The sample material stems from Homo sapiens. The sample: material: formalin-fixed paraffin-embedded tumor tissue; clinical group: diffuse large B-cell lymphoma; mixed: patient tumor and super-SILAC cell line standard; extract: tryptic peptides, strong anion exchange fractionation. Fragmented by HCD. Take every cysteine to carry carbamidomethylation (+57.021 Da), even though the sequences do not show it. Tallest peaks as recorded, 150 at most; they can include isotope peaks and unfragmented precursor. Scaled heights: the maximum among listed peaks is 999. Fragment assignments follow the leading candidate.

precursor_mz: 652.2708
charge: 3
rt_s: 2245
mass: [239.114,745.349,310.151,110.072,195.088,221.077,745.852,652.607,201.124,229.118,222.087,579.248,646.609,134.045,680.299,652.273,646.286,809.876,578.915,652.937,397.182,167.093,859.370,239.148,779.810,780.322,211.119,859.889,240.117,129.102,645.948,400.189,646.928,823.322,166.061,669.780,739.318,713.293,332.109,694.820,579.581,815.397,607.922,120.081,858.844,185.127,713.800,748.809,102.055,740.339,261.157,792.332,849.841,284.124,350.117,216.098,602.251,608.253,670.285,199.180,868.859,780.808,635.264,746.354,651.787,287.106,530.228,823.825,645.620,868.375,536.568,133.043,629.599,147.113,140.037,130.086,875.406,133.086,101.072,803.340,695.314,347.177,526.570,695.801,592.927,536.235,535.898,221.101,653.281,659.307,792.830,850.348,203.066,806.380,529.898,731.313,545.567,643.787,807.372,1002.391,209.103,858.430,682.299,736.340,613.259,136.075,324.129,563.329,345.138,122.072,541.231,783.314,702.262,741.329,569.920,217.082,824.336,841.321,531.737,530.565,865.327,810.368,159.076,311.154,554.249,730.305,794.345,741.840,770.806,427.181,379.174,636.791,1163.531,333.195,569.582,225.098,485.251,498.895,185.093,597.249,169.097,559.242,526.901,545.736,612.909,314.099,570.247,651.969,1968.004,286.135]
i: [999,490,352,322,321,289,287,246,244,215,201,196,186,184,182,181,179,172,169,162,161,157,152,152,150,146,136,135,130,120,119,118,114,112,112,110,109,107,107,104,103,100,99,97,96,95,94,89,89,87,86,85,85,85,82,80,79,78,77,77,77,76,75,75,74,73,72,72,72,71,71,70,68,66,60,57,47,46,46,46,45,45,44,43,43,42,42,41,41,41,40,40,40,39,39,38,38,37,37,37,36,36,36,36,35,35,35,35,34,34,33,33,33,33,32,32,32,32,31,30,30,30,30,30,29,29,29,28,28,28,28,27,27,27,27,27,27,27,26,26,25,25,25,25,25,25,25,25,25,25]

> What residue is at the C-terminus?
D = aspartate.

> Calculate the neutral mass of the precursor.
The value is 1953.791 Da, the product of (m/z − 1.00728) and 3.

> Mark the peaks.
134.05 -> y1 +D, 221.08 -> y2 +S, 350.12 -> y3 +E, 702.26 -> y6 +HSQ, 865.33 -> y7 +Y, 1002.39 -> y8 +H, 779.81 -> y13++, 823.32 -> y14++ +S, 858.84 -> y15++ +A, 239.11 -> b2 +TH, 310.15 -> b3 +A, 397.18 -> b4 +S, 680.30 -> b7 +PAD, 545.74 -> b10++ +LCH, 695.80 -> b12++ +YH, 739.32 -> b13++ +S, 803.34 -> b14++ +Q, 203.07 -> y2-H2O, 332.11 -> y3-H2O, 770.81 -> y13-H2O++, 849.84 -> y15-H2O++, 221.10 -> b2-H2O, 379.17 -> b4-H2O, 730.31 -> b13-H2O++, 794.35 -> b14-H2O++, 211.12 -> a2, 652.27 -> prec+++, 284.12 -> int PAD, 345.14 -> int SQE, 101.07 -> immonium Q, 102.06 -> immonium E, 110.07 -> immonium H, 133.04 -> immonium C(cam), 136.08 -> immonium Y, 240.12 -> b2 iso1, 311.15 -> b3 iso1, 652.61 -> prec+++ iso1, 652.94 -> prec+++ iso2, 823.83 -> y14++ iso1, 850.35 -> y15-H2O++ iso1

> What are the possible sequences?
THASPADLCHYHSQESD, very high, 99%

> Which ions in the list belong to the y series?
y1, y2, y3, y6, y7, y8, y13, y14 and y15.

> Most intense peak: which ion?
m/z 239.114 corresponds to b2, i.e. the first 2 residues (TH), charge 1+.